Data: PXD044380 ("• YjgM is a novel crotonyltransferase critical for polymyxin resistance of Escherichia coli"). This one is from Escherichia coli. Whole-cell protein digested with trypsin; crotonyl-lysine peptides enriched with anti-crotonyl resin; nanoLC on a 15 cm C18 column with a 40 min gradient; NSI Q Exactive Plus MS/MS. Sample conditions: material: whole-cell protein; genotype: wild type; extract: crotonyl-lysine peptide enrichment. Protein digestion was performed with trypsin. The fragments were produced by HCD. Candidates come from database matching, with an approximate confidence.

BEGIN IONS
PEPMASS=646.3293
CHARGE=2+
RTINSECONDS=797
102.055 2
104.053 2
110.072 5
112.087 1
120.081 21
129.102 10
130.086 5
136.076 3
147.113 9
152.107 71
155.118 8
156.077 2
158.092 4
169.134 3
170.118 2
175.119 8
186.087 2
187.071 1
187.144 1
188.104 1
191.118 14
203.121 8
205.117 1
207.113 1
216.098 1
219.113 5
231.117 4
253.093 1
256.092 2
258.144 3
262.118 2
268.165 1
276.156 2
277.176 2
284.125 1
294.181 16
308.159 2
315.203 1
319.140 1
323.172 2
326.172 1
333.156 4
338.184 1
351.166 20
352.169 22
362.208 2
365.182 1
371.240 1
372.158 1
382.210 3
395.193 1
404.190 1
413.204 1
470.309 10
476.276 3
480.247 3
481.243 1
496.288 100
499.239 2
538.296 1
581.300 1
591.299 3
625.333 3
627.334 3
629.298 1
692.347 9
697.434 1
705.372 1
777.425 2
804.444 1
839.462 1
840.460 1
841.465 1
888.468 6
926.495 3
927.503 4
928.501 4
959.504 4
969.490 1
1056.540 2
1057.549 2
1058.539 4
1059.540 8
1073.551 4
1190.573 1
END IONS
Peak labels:
m/z 147.11: y1
m/z 276.16: y2
m/z 476.28: y4
m/z 591.30: y5
m/z 692.35: y6
m/z 888.47: y7
m/z 959.50: y8
m/z 1073.55: y9
m/z 219.11: b2
m/z 333.16: b3
m/z 404.19: b4
m/z 129.10: y1-H2O
m/z 130.09: y1-NH3
m/z 258.14: y2-H2O
m/z 191.12: a2
m/z 382.21: int NAK(cr)
m/z 395.19: int K(cr)TD-H2O
m/z 413.20: int K(cr)TD
m/z 102.06: E immonium
m/z 120.08: F immonium
Possible identities:
* AFNAK(cr)TDSIEK	high, 99%
Mods: crotonylation on K5 | Error: -1.2 ppm | Protein: Large ribosomal subunit protein uL11 (rplK, P0A7J9) | Observed mass: 1290.644 Da | Residues whose order the peaks leave open: A1-F2, S8-I9